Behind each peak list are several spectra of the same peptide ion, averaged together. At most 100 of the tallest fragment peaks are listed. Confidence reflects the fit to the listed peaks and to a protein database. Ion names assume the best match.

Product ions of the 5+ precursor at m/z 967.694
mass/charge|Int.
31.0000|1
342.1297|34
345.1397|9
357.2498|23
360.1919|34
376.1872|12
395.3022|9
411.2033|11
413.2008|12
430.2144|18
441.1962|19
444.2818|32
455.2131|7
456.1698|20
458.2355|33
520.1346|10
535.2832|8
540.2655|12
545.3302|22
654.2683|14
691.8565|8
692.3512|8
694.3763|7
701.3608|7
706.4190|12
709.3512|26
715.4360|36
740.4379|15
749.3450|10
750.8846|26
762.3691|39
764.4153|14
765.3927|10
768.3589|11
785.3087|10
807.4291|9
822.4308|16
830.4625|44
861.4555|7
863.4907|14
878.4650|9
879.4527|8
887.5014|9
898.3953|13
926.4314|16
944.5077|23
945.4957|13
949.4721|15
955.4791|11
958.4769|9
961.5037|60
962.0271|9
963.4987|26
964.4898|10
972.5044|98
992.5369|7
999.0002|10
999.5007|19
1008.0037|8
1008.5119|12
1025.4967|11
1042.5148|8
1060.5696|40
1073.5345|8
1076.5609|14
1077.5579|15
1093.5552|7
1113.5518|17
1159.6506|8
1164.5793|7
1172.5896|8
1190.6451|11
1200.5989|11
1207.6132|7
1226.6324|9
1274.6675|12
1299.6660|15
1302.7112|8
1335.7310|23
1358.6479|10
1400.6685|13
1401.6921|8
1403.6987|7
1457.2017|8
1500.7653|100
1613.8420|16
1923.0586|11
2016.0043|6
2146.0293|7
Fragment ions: y3 = 357.2498; y4 = 444.2818; y5 = 545.3302; y7 = 715.4360; y8 = 830.4625; y9 = 961.5037; y10 = 1060.5696; y11 = 1159.6506; y12 = 1274.6675; y13 = 1403.6987; y14 = 1500.7653; y14²⁺ = 750.8846; y15 = 1613.8420; y15²⁺ = 807.4291; y18 = 1923.0586; y18²⁺ = 962.0271; b6 = 762.3691; b7²⁺ = 430.2144; b8 = 972.5044; b9²⁺ = 535.2832; b10 = 1200.5989; b11 = 1299.6660; b17²⁺ = 958.4769; b18²⁺ = 1008.0037; b19 = 2146.0293; b19²⁺ = 1073.5345; b21²⁺ = 1172.5896; b8-NH3 = 955.4791; b12-H2O²⁺ = 691.8565; b12-NH3²⁺ = 692.3512; b17-H2O²⁺ = 949.4721; b18-H2O²⁺ = 999.0002; b18-NH3²⁺ = 999.5007; b20-NH3²⁺ = 1113.5518; a8 = 944.5077; PED internal = 342.1297; PEDV internal = 441.1962; LPED internal = 455.2131; PDDQ internal = 456.1698; PEDVV internal = 540.2655; PTPDDQ internal = 654.2683; a8 iso1 = 945.4957; b18²⁺ iso1 = 1008.5119
Putative peptide: QRYWGAPIPMVTLEDGTVMPTPDDQLPVILPEDVVMDGITSPIK - 99%
Matched intensity: 63%; Cleavages seen: 23 of 43; Source protein: Leucine--tRNA ligase (leuS, P07813); Protein positions: 425-468; Protein's organism: Escherichia coli; Order taken from the database: Q1-A6, T12-T17, P20-T21, P22-L26, P27-I29, G38-I39, P42-K44

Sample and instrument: Organism of origin: Escherichia coli. Spectra were acquired by HCD fragmentation.